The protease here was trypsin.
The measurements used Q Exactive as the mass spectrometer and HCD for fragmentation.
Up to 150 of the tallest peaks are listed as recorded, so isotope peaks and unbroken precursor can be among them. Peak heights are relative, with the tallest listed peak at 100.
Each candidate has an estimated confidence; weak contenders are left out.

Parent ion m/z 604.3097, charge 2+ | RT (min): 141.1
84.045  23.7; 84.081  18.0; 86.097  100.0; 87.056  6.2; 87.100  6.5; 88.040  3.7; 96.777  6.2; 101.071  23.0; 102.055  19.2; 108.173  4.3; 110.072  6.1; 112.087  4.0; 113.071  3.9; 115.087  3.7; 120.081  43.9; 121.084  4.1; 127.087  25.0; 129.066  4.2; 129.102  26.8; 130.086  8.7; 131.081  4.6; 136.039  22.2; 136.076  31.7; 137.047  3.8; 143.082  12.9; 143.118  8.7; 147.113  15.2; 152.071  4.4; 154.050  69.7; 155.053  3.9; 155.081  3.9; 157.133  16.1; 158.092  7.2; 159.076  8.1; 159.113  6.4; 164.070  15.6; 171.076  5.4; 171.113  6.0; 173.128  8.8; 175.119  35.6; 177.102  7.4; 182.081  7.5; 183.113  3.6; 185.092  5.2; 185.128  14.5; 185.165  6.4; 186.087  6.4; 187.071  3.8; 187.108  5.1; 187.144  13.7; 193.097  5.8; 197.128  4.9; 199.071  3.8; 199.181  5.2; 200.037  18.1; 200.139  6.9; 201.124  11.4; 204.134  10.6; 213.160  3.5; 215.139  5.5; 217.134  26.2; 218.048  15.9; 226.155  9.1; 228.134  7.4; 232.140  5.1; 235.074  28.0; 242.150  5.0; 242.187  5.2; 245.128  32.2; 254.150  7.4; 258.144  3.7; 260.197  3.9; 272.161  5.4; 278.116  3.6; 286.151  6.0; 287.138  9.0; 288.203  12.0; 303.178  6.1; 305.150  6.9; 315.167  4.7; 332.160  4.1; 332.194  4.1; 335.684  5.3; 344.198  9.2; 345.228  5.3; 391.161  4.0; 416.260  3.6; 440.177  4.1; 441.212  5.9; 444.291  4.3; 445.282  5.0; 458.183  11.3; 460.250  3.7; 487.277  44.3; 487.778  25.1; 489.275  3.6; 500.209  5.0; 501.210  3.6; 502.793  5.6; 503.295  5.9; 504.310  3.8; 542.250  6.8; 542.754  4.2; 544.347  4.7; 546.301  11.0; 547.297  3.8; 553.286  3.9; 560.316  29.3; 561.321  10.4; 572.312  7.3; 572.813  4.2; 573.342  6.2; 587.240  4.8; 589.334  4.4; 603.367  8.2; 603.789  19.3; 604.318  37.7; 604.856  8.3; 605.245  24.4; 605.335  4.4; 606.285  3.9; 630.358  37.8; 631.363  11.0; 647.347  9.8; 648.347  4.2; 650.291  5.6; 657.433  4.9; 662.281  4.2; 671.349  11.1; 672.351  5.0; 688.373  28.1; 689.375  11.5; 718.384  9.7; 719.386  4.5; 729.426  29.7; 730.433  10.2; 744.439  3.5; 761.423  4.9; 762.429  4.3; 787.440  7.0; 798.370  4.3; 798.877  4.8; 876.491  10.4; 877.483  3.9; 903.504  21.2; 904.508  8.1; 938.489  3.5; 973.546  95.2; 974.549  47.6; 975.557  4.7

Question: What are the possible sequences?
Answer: SM(ox)PFVGEVLGR (confidence 0.99)

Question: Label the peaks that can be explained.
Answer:
86.097: Imm-L/I
973.546: y9
974.549: y9 isotope
487.277: y9 2+
120.081: Imm-F
630.358: y6
175.119: y1
729.426: y7
235.074: b2
487.778: y9 2+ isotope
84.045: Imm-E-H2O
102.055: Imm-E
631.363: y6 isotope
876.491: y8
730.433: y7 isotope
344.198: internal-PFV
572.312: prec-CH4SO 2+
158.092: y1-NH3
87.100: Imm-L/I isotope
171.076: b2-CH4SO
345.228: y3
232.140: y2
975.557: y9 2nd isotope
444.291: y4
572.813: prec-CH4SO 2+ isotope
121.084: Imm-F isotope
112.087: Imm-R-NH3

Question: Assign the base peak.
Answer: m/z 86.097 is assigned as Imm-L/I, that is, the immonium ion of leucine or isoleucine.

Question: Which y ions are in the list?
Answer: y1, y2, y3, y4, y6, y7, y8 and y9.